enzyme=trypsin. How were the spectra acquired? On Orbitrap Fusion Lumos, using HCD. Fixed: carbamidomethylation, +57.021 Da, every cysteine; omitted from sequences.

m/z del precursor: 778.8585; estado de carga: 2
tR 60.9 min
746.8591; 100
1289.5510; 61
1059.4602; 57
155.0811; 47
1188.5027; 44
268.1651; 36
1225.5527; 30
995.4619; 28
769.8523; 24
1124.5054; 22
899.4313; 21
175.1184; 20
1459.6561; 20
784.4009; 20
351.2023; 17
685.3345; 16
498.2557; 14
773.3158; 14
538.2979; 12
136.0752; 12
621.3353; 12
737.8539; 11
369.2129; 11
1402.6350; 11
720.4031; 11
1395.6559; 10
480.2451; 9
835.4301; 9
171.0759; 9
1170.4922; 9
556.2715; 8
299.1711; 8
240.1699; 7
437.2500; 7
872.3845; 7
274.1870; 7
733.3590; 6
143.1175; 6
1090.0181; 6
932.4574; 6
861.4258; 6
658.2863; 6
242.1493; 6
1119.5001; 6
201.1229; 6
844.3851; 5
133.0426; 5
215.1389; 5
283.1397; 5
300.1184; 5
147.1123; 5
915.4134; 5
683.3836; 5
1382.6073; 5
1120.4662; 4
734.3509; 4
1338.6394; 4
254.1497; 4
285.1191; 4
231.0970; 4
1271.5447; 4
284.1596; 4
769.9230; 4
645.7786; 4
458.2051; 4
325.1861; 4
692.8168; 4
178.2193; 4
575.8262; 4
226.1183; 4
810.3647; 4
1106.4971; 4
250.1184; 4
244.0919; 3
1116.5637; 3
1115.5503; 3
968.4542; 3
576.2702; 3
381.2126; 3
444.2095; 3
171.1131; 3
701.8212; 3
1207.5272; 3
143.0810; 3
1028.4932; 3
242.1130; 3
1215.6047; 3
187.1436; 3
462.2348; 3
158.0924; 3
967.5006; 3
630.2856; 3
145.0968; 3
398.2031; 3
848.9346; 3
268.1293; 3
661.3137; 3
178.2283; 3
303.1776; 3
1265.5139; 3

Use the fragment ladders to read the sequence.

Precursor m/z = 778.8585, charge = 2+, neutral mass = 1555.702 Da.

Series: y; read from: C-terminus; start: water plus a proton (19.018):
y1 175.1184: +156.1006 = R
y2 274.1870: +99.0686 = V
y3 437.2500: +163.0630 = Y
y4 538.2979: +101.0479 = T
y5 685.3345: +147.0366 = M(+15.99)
y6 784.4009: +99.0664 = V
y7 899.4313: +115.0304 = D
y8 1059.4602: +160.0289 = C(+57.02)
y9 1188.5027: +129.0425 = E
y10 1289.5510: +101.0483 = T
y11 1402.6350: +113.0840 = L/I
y12 1459.6561: +57.0211 = G
How far from the last y ion to MH+? 97.05 = P

Reading from the N-terminal end, the b series starts at a proton (1.007):
b2 155.0811: +154.0738 = a gap that fits G + P (order open)
b3 268.1651: +113.0840 = L/I
b4 369.2129: +101.0478 = T
b5 498.2557: +129.0428 = E
b6 658.2863: +160.0306 = C(+57.02)
b7 773.3158: +115.0295 = D
b8 872.3845: +99.0687 = V
b10 1120.4662: +248.0817 = a gap that fits M(+15.99) + T (order open)
b12 1382.6073: +262.1411 = a gap that fits V + Y (order open)
Difference between MH+ less water and the last b ion: 156.09 = R

For the matched peptide, PGLTECDVM[+15.9949]TYVR, the calculated mass is 1555.701 Da. The masses do not tell L from I, so that choice is not read from the ladders.

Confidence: 99%
Labelled peaks: C(cam) immonium at 133.0426, Y immonium at 136.0752, internal-GL-CO at 143.1175, b2 at 155.0811, y1-NH3 at 158.0924, internal-GL at 171.1131, y1 at 175.1184, internal-LT-CO at 187.1436, internal-LT at 215.1389, internal-TE at 231.0970, a3 at 240.1699, b3 at 268.1651, y2 at 274.1870, b4-H2O at 351.2023, b4 at 369.2129, y3 at 437.2500, b5-H2O at 480.2451, b5 at 498.2557, y4 at 538.2979, y5-CH4SO at 621.3353, b6 at 658.2863, y5 at 685.3345, y11-H2O++ at 692.8168, y11++ at 701.8212, y6-CH4SO at 720.4031, parent-CH4SO++ at 746.8591, parent-H2O++ at 769.8523, b7 at 773.3158, y6 at 784.4009, y7-CH4SO at 835.4301, a8 at 844.3851, b8 at 872.3845, y7 at 899.4313, y8-CH4SO at 995.4619, y8 at 1059.4602, b10 at 1120.4662, y9-CH4SO at 1124.5054, y9-H2O at 1170.4922, y9 at 1188.5027, y10-CH4SO at 1225.5527, b11-H2O at 1265.5139, y10-H2O at 1271.5447, y10 at 1289.5510, y11-CH4SO at 1338.6394, b12 at 1382.6073, y12-CH4SO at 1395.6559, y11 at 1402.6350, y12 at 1459.6561